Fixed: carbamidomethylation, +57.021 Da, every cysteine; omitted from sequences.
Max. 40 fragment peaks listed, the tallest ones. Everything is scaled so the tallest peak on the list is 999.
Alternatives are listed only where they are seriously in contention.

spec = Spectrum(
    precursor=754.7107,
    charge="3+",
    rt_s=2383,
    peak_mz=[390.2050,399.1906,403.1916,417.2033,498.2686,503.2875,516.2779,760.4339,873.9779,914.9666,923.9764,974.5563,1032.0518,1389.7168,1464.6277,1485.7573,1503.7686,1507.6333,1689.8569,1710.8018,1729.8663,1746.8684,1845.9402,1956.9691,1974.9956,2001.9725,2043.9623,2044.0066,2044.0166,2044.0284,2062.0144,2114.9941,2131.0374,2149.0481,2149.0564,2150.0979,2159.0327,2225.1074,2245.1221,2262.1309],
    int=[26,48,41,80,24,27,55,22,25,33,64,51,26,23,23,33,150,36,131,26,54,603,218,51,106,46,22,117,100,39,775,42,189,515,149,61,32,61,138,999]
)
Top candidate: LSSEVGWNHYDTIKELENK
Certainty: 0.99
Calculated mass: 2261.0964 Da
Precursor mass error: +6.1 ppm
Matched intensity: 83%
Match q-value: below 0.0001
From protein: Large ribosomal subunit protein uL13z (RPL13AA, Q9SFU1)
Species: Arabidopsis thaliana
Observed mass: 2261.110 Da
Residues whose order the peaks leave open: H9-D11, T12-I13, K14-E15, N18-K19
Peaks accounted for:
- 390.21: y(3)+
- 399.19: b(4)-H2O+
- 417.20: b(4)+
- 498.27: b(5)-H2O+
- 503.29: y(4)+
- 516.28: b(5)+
- 760.43: y(6)+
- 914.97: y(15)-NH3++
- 974.56: y(8)+
- 1389.72: y(11)+
- 1485.76: y(12)-H2O+
- 1503.77: y(12)+
- 1689.86: y(13)+
- 1729.87: y(14)-NH3+
- 1746.87: y(14)+
- 1845.94: y(15)+
- 1956.97: y(16)-H2O+
- 1975.00: y(16)+
- 2001.97: b(17)+
- 2044.01: y(17)-H2O+
- 2062.01: y(17)+
- 2131.04: y(18)-H2O+
- 2149.05: y(18)+
- 2262.13: parent+

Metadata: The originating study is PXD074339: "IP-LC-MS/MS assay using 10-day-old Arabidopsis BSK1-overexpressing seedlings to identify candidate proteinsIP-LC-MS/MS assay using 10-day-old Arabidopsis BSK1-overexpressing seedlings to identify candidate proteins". This one is from Arabidopsis thaliana. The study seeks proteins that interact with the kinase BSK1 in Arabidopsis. Sample conditions: material: seedlings; time: 10 days; extract: anti-GFP immunoprecipitation. Protein digestion was performed with trypsin. Fragmentation: CID; instrument: timsTOF Pro.